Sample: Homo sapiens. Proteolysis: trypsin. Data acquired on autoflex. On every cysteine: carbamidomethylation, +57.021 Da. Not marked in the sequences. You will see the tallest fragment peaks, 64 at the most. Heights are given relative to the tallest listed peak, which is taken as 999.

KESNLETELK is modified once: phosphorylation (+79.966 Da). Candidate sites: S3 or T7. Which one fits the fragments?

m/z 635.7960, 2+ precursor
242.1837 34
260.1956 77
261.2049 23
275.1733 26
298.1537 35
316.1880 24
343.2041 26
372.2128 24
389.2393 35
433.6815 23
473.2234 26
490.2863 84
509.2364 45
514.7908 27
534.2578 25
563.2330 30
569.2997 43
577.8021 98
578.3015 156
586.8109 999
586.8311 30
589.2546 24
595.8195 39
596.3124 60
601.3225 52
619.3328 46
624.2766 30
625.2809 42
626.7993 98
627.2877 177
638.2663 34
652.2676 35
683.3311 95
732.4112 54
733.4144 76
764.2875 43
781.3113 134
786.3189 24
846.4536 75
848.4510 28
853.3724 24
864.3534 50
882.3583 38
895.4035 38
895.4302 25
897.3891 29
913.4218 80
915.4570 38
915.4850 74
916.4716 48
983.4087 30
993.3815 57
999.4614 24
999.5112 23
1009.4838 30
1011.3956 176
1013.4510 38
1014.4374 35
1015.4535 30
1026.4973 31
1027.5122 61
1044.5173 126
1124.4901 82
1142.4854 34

The location is S3: KES[+79.9663]NLETELK. Compatible with y4 at 490.2863, b6 at 781.3113 and y7 at 846.4536: S3. Not compatible: T7.

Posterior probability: 0.99
Identified fragments: 242.18 [y2-H2O] | 260.20 [y2] | 372.21 [y3-NH3] | 389.24 [y3] | 473.22 [internal-LETE] | 490.29 [y4] | 563.23 [y9-NH3++] | 586.81 [prec-H3PO4++] | 601.32 [y5-H2O] | 619.33 [y5] | 624.28 [a5] | 626.80 [prec-H2O++] | 627.29 [prec-NH3++] | 652.27 [b5] | 683.33 [b6-H3PO4] | 732.41 [y6] | 764.29 [b6-NH3] | 781.31 [b6] | 846.45 [y7] | 864.35 [b7-H2O] | 882.36 [b7] | 913.42 [b8-H3PO4] | 915.49 [y8-H3PO4] | 983.41 [a8] | 993.38 [b8-H2O] | 1011.40 [b8] | 1013.45 [y8] | 1026.50 [b9-H3PO4] | 1044.52 [y9-H3PO4] | 1124.49 [b9] | 1142.49 [y9]